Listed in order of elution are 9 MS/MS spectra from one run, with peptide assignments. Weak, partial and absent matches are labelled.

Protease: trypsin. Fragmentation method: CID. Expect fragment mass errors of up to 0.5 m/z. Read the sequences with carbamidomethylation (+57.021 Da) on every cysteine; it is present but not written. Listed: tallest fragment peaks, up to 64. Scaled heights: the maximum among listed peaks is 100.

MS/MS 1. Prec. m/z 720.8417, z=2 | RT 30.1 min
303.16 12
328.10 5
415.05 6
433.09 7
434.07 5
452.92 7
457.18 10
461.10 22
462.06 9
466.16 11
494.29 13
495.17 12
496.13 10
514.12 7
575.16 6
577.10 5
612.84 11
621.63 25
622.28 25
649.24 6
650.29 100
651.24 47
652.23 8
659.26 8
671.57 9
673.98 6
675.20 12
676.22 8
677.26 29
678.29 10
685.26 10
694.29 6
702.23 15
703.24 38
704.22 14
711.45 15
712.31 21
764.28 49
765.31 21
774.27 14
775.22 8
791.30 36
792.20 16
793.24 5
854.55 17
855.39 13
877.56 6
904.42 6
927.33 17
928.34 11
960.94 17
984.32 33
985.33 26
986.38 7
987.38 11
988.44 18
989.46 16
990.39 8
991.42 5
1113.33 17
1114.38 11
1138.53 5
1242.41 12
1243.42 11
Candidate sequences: {"VVEEGYNPSYGAR": "99%"}
Chemical formula: C63H93N17O22
Monoisotopic mass: 1439.6681 Da
Share of listed intensity explained: 54%
Cleavages seen: 8 of 12
Annotated peaks:
303.16 12 y3
328.10 5 b3
415.05 6 unknown
433.09 7 unknown
434.07 5 unknown
452.92 7 unknown
457.18 10 b4
461.10 22 unknown
462.06 9 unknown
466.16 11 y4
494.29 13 unknown
495.17 12 unknown
496.13 10 unknown
514.12 7 b5
575.16 6 unknown
577.10 5 unknown
612.84 11 unknown
621.63 25 y11^2
622.28 25 unknown
649.24 6 a6
650.29 100 y6
651.24 47 y6 isotope
652.23 8 unknown
659.26 8 b6-H2O
671.57 9 unknown
673.98 6 unknown
675.20 12 unknown
676.22 8 unknown
677.26 29 b6
678.29 10 b6 isotope
685.26 10 unknown
694.29 6 unknown
702.23 15 unknown
703.24 38 unknown
704.22 14 unknown
711.45 15 unknown
712.31 21 unknown
764.28 49 y7
765.31 21 y7 isotope
774.27 14 b7-NH3
775.22 8 b7-NH3 isotope
791.30 36 b7
792.20 16 b7 isotope
793.24 5 unknown
854.55 17 unknown
855.39 13 unknown
877.56 6 unknown
904.42 6 unknown
927.33 17 y8
928.34 11 y8 isotope
960.94 17 unknown
984.32 33 y9
985.33 26 unknown
986.38 7 unknown
987.38 11 unknown
988.44 18 unknown
989.46 16 unknown
990.39 8 unknown
991.42 5 unknown
1113.33 17 y10
1114.38 11 y10 isotope
1138.53 5 b10
1242.41 12 y11
1243.42 11 y11 isotope

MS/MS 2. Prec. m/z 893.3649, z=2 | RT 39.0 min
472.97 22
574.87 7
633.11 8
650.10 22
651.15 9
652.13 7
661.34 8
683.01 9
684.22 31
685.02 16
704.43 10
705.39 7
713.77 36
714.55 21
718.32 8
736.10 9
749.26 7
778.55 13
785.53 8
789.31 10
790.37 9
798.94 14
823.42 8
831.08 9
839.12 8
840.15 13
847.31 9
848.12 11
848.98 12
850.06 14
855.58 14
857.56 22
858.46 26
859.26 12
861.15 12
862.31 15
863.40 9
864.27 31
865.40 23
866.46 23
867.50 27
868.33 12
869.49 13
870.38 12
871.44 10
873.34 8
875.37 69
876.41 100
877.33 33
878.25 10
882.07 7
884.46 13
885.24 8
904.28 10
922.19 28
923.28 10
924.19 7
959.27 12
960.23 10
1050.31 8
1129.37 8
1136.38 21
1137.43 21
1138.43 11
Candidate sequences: {"EPYSTSASVDVDCNANG": "85%", "something else": "15%"}
Chemical formula: C71H108N20O32S
Monoisotopic mass: 1784.7159 Da
Share of listed intensity explained: 19%
Cleavages seen: 5 of 16
Termini: one end was not made by the enzyme
Annotated peaks:
472.97 22 unknown
574.87 7 unknown
633.11 8 y6-NH3
650.10 22 y6
651.15 9 y6 isotope
652.13 7 unknown
661.34 8 unknown
683.01 9 unknown
684.22 31 unknown
685.02 16 unknown
704.43 10 unknown
705.39 7 unknown
713.77 36 unknown
714.55 21 unknown
718.32 8 b7-H2O
736.10 9 b7
749.26 7 y7
778.55 13 unknown
785.53 8 unknown
789.31 10 unknown
790.37 9 unknown
798.94 14 unknown
823.42 8 b8
831.08 9 unknown
839.12 8 unknown
840.15 13 unknown
847.31 9 unknown
848.12 11 unknown
848.98 12 unknown
850.06 14 unknown
855.58 14 unknown
857.56 22 unknown
858.46 26 unknown
859.26 12 unknown
861.15 12 unknown
862.31 15 unknown
863.40 9 unknown
864.27 31 y8
865.40 23 unknown
866.46 23 unknown
867.50 27 unknown
868.33 12 unknown
869.49 13 unknown
870.38 12 unknown
871.44 10 unknown
873.34 8 unknown
875.37 69 unknown
876.41 100 unknown
877.33 33 unknown
878.25 10 unknown
882.07 7 unknown
884.46 13 prec-H2O^2
885.24 8 unknown
904.28 10 b9-H2O
922.19 28 b9
923.28 10 b9 isotope
924.19 7 unknown
959.27 12 unknown
960.23 10 unknown
1050.31 8 y10
1129.37 8 unknown
1136.38 21 b11
1137.43 21 unknown
1138.43 11 unknown

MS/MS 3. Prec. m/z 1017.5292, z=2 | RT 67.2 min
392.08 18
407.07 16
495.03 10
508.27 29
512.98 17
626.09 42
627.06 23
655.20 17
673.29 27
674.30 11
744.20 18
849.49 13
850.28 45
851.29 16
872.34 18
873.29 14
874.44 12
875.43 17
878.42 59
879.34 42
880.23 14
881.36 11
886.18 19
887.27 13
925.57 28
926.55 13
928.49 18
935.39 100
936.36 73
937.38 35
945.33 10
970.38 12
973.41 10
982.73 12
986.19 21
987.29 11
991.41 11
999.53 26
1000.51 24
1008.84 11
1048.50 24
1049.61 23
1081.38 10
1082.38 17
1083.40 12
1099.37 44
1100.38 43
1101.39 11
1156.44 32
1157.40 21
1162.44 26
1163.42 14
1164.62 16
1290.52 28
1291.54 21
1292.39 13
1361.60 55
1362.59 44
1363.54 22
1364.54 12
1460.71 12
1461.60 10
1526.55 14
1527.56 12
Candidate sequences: {"AITCGAVAQNLGPCITFLK": "99%"}
Chemical formula: C89H148N24O26S2
Monoisotopic mass: 2033.0438 Da
Share of listed intensity explained: 59%
Cleavages seen: 10 of 18
Termini: one end was not made by the enzyme
Annotated peaks:
392.08 18 unknown
407.07 16 y3
495.03 10 unknown
508.27 29 y4
512.98 17 unknown
626.09 42 unknown
627.06 23 unknown
655.20 17 b7-H2O
673.29 27 b7
674.30 11 b7 isotope
744.20 18 b8
849.49 13 unknown
850.28 45 unknown
851.29 16 unknown
872.34 18 b9
873.29 14 unknown
874.44 12 unknown
875.43 17 unknown
878.42 59 y7
879.34 42 y7 isotope
880.23 14 unknown
881.36 11 unknown
886.18 19 unknown
887.27 13 unknown
925.57 28 y17^2
926.55 13 unknown
928.49 18 unknown
935.39 100 y8
936.36 73 y8 isotope
937.38 35 unknown
945.33 10 unknown
970.38 12 unknown
973.41 10 unknown
982.73 12 unknown
986.19 21 b10
987.29 11 b10 isotope
991.41 11 unknown
999.53 26 unknown
1000.51 24 unknown
1008.84 11 unknown
1048.50 24 y9
1049.61 23 unknown
1081.38 10 b11-H2O
1082.38 17 b11-NH3
1083.40 12 b11-NH3 isotope
1099.37 44 b11
1100.38 43 unknown
1101.39 11 unknown
1156.44 32 b12
1157.40 21 b12 isotope
1162.44 26 y10
1163.42 14 y10 isotope
1164.62 16 unknown
1290.52 28 y11
1291.54 21 y11 isotope
1292.39 13 unknown
1361.60 55 y12
1362.59 44 y12 isotope
1363.54 22 unknown
1364.54 12 unknown
1460.71 12 y13
1461.60 10 y13 isotope
1526.55 14 b15
1527.56 12 b15 isotope

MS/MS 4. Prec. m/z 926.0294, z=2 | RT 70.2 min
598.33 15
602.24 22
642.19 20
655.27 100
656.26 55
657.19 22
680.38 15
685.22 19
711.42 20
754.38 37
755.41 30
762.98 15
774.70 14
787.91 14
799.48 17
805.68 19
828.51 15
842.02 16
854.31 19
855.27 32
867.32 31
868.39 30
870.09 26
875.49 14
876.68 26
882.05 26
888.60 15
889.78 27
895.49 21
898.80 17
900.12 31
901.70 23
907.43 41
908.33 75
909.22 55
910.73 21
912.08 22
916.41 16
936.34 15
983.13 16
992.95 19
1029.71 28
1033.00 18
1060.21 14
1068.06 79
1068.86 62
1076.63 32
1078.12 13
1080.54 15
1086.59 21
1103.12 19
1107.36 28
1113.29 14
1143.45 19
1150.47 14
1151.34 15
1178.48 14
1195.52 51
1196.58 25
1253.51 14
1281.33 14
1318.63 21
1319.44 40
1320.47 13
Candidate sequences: {"SGVVGQNDLLIVGPGVLGR selected as M+1": "30%", "something else": "70%"}
Annotated peaks:
598.33 15 y6
602.24 22 unknown
642.19 20 b7
655.27 100 y7
656.26 55 y7 isotope
657.19 22 unknown
680.38 15 unknown
685.22 19 unknown
711.42 20 unknown
754.38 37 y8
755.41 30 unknown
762.98 15 unknown
774.70 14 unknown
787.91 14 unknown
799.48 17 unknown
805.68 19 unknown
828.51 15 unknown
842.02 16 unknown
854.31 19 unknown
855.27 32 unknown
867.32 31 y9
868.39 30 unknown
870.09 26 unknown
875.49 14 unknown
876.68 26 unknown
882.05 26 y18^2
888.60 15 unknown
889.78 27 unknown
895.49 21 unknown
898.80 17 unknown
900.12 31 unknown
901.70 23 unknown
907.43 41 unknown
908.33 75 unknown
909.22 55 unknown
910.73 21 unknown
912.08 22 unknown
916.41 16 prec-H2O^2
936.34 15 unknown
983.13 16 unknown
992.95 19 unknown
1029.71 28 unknown
1033.00 18 unknown
1060.21 14 unknown
1068.06 79 unknown
1068.86 62 unknown
1076.63 32 unknown
1078.12 13 unknown
1080.54 15 unknown
1086.59 21 unknown
1103.12 19 unknown
1107.36 28 unknown
1113.29 14 unknown
1143.45 19 unknown
1150.47 14 unknown
1151.34 15 unknown
1178.48 14 b12-NH3
1195.52 51 b12
1196.58 25 b12 isotope
1253.51 14 unknown
1281.33 14 unknown
1318.63 21 unknown
1319.44 40 unknown
1320.47 13 unknown

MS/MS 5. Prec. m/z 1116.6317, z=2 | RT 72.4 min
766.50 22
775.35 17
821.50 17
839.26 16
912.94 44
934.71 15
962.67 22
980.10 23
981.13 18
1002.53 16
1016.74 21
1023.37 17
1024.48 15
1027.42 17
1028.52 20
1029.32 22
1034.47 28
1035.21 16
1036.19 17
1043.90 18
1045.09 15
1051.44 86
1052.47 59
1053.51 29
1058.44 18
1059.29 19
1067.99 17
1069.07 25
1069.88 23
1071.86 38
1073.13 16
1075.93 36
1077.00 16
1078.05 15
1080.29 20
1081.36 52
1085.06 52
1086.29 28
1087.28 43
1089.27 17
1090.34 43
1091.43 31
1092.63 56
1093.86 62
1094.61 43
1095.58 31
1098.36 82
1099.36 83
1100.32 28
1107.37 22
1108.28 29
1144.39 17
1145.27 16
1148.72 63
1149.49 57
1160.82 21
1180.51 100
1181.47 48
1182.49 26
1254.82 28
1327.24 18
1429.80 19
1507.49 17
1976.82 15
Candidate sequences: {"RVPIVVTGNDFSTLYAPLIR selected as M+1": "40%", "something else": "60%"}
Annotated peaks:
766.50 22 unknown
775.35 17 unknown
821.50 17 unknown
839.26 16 unknown
912.94 44 unknown
934.71 15 unknown
962.67 22 unknown
980.10 23 unknown
981.13 18 unknown
1002.53 16 unknown
1016.74 21 unknown
1023.37 17 unknown
1024.48 15 unknown
1027.42 17 unknown
1028.52 20 unknown
1029.32 22 b19^2 or y19-H2O^2
1034.47 28 b10-NH3
1035.21 16 unknown
1036.19 17 unknown
1043.90 18 unknown
1045.09 15 unknown
1051.44 86 b10
1052.47 59 b10 isotope
1053.51 29 unknown
1058.44 18 unknown
1059.29 19 unknown
1067.99 17 unknown
1069.07 25 unknown
1069.88 23 unknown
1071.86 38 unknown
1073.13 16 unknown
1075.93 36 unknown
1077.00 16 unknown
1078.05 15 unknown
1080.29 20 unknown
1081.36 52 unknown
1085.06 52 unknown
1086.29 28 unknown
1087.28 43 unknown
1089.27 17 unknown
1090.34 43 unknown
1091.43 31 unknown
1092.63 56 unknown
1093.86 62 unknown
1094.61 43 unknown
1095.58 31 unknown
1098.36 82 unknown
1099.36 83 unknown
1100.32 28 unknown
1107.37 22 prec-H2O^2
1108.28 29 unknown
1144.39 17 unknown
1145.27 16 unknown
1148.72 63 unknown
1149.49 57 unknown
1160.82 21 unknown
1180.51 100 y10
1181.47 48 y10 isotope
1182.49 26 unknown
1254.82 28 unknown
1327.24 18 unknown
1429.80 19 unknown
1507.49 17 unknown
1976.82 15 unknown

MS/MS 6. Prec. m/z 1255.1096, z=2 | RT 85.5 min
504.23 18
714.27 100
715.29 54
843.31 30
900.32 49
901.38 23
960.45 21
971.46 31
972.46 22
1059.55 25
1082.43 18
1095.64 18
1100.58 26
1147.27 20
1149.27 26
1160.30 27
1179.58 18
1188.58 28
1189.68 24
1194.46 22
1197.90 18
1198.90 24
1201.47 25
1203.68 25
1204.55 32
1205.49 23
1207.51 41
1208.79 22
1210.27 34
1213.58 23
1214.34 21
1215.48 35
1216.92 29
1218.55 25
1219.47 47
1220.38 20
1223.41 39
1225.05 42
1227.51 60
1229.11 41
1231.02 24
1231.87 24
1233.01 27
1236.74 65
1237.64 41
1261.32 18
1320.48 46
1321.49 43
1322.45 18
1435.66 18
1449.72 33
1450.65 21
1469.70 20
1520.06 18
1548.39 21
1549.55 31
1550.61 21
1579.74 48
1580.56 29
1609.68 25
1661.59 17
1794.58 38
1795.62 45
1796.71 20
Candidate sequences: {"SSIEEAMVIVEGYEAGEPIDLEK selected as M+1": "90%"}
Chemical formula: C109H174N24O41S
Monoisotopic mass: 2507.1989 Da
Share of listed intensity explained: 40%
Cleavages seen: 10 of 22
Annotated peaks:
504.23 18 y4
714.27 100 y6
715.29 54 y6 isotope
843.31 30 y7
900.32 49 y8
901.38 23 y8 isotope
960.45 21 b9
971.46 31 y9
972.46 22 y9 isotope
1059.55 25 b10
1082.43 18 y10-H2O
1095.64 18 unknown
1100.58 26 y10
1147.27 20 unknown
1149.27 26 unknown
1160.30 27 unknown
1179.58 18 unknown
1188.58 28 b11
1189.68 24 b11 isotope
1194.46 22 unknown
1197.90 18 unknown
1198.90 24 unknown
1201.47 25 unknown
1203.68 25 unknown
1204.55 32 unknown
1205.49 23 unknown
1207.51 41 unknown
1208.79 22 unknown
1210.27 34 unknown
1213.58 23 unknown
1214.34 21 unknown
1215.48 35 unknown
1216.92 29 unknown
1218.55 25 unknown
1219.47 47 unknown
1220.38 20 unknown
1223.41 39 unknown
1225.05 42 unknown
1227.51 60 b12-H2O
1229.11 41 unknown
1231.02 24 unknown
1231.87 24 unknown
1233.01 27 unknown
1236.74 65 unknown
1237.64 41 unknown
1261.32 18 unknown
1320.48 46 y12
1321.49 43 y12 isotope
1322.45 18 unknown
1435.66 18 unknown
1449.72 33 y13
1450.65 21 y13 isotope
1469.70 20 unknown
1520.06 18 unknown
1548.39 21 unknown
1549.55 31 unknown
1550.61 21 unknown
1579.74 48 unknown
1580.56 29 unknown
1609.68 25 unknown
1661.59 17 y15
1794.58 38 b17
1795.62 45 b17 isotope
1796.71 20 unknown

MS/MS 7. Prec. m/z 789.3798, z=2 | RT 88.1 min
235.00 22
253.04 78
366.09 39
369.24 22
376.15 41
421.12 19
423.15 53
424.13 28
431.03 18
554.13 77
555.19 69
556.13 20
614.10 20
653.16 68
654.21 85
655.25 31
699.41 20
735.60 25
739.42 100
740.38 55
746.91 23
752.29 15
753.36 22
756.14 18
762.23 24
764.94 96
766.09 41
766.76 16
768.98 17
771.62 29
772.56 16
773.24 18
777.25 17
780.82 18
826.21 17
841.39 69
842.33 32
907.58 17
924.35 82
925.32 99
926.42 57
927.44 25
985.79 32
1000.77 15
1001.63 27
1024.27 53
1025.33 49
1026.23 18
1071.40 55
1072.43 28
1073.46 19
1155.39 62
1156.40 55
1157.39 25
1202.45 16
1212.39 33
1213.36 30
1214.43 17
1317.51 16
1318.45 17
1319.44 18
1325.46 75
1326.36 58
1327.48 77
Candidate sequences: {"FLDMFGDVVMGIPH": "99%"}
Chemical formula: C73H108N16O19S2
Monoisotopic mass: 1576.7418 Da
Share of listed intensity explained: 51%
Cleavages seen: 10 of 13
Termini: one end was not made by the enzyme
Annotated peaks:
235.00 22 y2-H2O
253.04 78 y2
366.09 39 y3
369.24 22 unknown
376.15 41 b3
421.12 19 unknown
423.15 53 y4
424.13 28 unknown
431.03 18 unknown
554.13 77 y5
555.19 69 unknown
556.13 20 unknown
614.10 20 unknown
653.16 68 y6
654.21 85 b5
655.25 31 b5 isotope
699.41 20 unknown
735.60 25 unknown
739.42 100 unknown
740.38 55 unknown
746.91 23 unknown
752.29 15 y7
753.36 22 unknown
756.14 18 unknown
762.23 24 unknown
764.94 96 unknown
766.09 41 unknown
766.76 16 unknown
768.98 17 unknown
771.62 29 unknown
772.56 16 unknown
773.24 18 unknown
777.25 17 unknown
780.82 18 unknown
826.21 17 b7
841.39 69 unknown
842.33 32 unknown
907.58 17 unknown
924.35 82 y9
925.32 99 b8
926.42 57 b8 isotope
927.44 25 unknown
985.79 32 unknown
1000.77 15 unknown
1001.63 27 unknown
1024.27 53 b9
1025.33 49 unknown
1026.23 18 unknown
1071.40 55 y10
1072.43 28 y10 isotope
1073.46 19 unknown
1155.39 62 b10
1156.40 55 b10 isotope
1157.39 25 unknown
1202.45 16 y11
1212.39 33 b11
1213.36 30 b11 isotope
1214.43 17 unknown
1317.51 16 y12
1318.45 17 unknown
1319.44 18 unknown
1325.46 75 b12
1326.36 58 b12 isotope
1327.48 77 unknown

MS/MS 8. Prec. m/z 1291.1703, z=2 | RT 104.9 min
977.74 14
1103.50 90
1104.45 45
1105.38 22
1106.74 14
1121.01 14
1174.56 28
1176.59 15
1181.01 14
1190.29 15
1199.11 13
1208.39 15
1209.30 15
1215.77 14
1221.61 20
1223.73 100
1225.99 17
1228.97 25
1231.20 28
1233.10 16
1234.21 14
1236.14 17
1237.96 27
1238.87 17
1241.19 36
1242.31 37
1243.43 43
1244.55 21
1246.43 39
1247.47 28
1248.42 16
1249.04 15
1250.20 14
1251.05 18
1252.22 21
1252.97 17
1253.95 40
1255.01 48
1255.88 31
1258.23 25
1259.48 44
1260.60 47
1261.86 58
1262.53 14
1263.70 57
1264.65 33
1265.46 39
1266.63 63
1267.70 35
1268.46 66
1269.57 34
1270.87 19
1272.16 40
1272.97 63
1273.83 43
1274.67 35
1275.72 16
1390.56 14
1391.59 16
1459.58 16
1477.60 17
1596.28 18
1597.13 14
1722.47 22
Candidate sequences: {"VTYVEDIAEGLESAPSALVGLFSGR selected as M+1": "40%", "something else": "60%"}
Annotated peaks:
977.74 14 unknown
1103.50 90 y11
1104.45 45 y11 isotope
1105.38 22 unknown
1106.74 14 unknown
1121.01 14 unknown
1174.56 28 y12
1176.59 15 unknown
1181.01 14 unknown
1190.29 15 unknown
1199.11 13 unknown
1208.39 15 unknown
1209.30 15 unknown
1215.77 14 unknown
1221.61 20 unknown
1223.73 100 unknown
1225.99 17 unknown
1228.97 25 unknown
1231.20 28 unknown
1233.10 16 unknown
1234.21 14 unknown
1236.14 17 unknown
1237.96 27 unknown
1238.87 17 unknown
1241.19 36 y24^2
1242.31 37 unknown
1243.43 43 unknown
1244.55 21 unknown
1246.43 39 unknown
1247.47 28 unknown
1248.42 16 unknown
1249.04 15 unknown
1250.20 14 unknown
1251.05 18 unknown
1252.22 21 unknown
1252.97 17 unknown
1253.95 40 unknown
1255.01 48 unknown
1255.88 31 unknown
1258.23 25 unknown
1259.48 44 unknown
1260.60 47 unknown
1261.86 58 y13
1262.53 14 unknown
1263.70 57 unknown
1264.65 33 unknown
1265.46 39 unknown
1266.63 63 unknown
1267.70 35 unknown
1268.46 66 unknown
1269.57 34 unknown
1270.87 19 unknown
1272.16 40 unknown
1272.97 63 unknown
1273.83 43 unknown
1274.67 35 unknown
1275.72 16 unknown
1390.56 14 y14
1391.59 16 unknown
1459.58 16 unknown
1477.60 17 b14
1596.28 18 unknown
1597.13 14 unknown
1722.47 22 unknown

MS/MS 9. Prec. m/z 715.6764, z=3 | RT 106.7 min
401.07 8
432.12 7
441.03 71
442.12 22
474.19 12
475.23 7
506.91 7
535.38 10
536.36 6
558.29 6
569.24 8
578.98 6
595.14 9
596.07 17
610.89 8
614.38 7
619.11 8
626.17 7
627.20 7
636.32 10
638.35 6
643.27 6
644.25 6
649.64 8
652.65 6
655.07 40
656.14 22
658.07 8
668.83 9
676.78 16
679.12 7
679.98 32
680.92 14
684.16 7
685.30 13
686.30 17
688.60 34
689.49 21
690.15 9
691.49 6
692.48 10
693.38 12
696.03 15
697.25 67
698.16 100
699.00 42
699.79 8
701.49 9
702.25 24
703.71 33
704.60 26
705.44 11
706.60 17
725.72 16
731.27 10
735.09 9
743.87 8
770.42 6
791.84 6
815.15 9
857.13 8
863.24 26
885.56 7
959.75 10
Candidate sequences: {"NLSSVAEAMTAFMDLMGEVK selected as M+1": "40%", "VFEVSLADLQNDEDQFFK selected as M+1": "5%", "something else": "55%"}
More than one peptide fits the precursor and some of the fragments.
Annotated peaks, assuming the first:
401.07 8 unknown
432.12 7 y4
441.03 71 unknown
442.12 22 unknown
474.19 12 unknown
475.23 7 unknown
506.91 7 unknown
535.38 10 y9^2
536.36 6 unknown
558.29 6 unknown
569.24 8 unknown
578.98 6 unknown
595.14 9 unknown
596.07 17 unknown
610.89 8 unknown
614.38 7 unknown
619.11 8 unknown
626.17 7 unknown
627.20 7 unknown
636.32 10 unknown
638.35 6 unknown
643.27 6 unknown
644.25 6 unknown
649.64 8 unknown
652.65 6 unknown
655.07 40 unknown
656.14 22 unknown
658.07 8 unknown
668.83 9 unknown
676.78 16 unknown
679.12 7 unknown
679.98 32 unknown
680.92 14 unknown
684.16 7 unknown
685.30 13 unknown
686.30 17 unknown
688.60 34 unknown
689.49 21 unknown
690.15 9 unknown
691.49 6 unknown
692.48 10 unknown
693.38 12 unknown
696.03 15 unknown
697.25 67 unknown
698.16 100 unknown
699.00 42 unknown
699.79 8 unknown
701.49 9 b7
702.25 24 unknown
703.71 33 unknown
704.60 26 unknown
705.44 11 unknown
706.60 17 unknown
725.72 16 unknown
731.27 10 unknown
735.09 9 b14^2
743.87 8 unknown
770.42 6 unknown
791.84 6 unknown
815.15 9 unknown
857.13 8 b16^2
863.24 26 unknown
885.56 7 unknown
959.75 10 unknown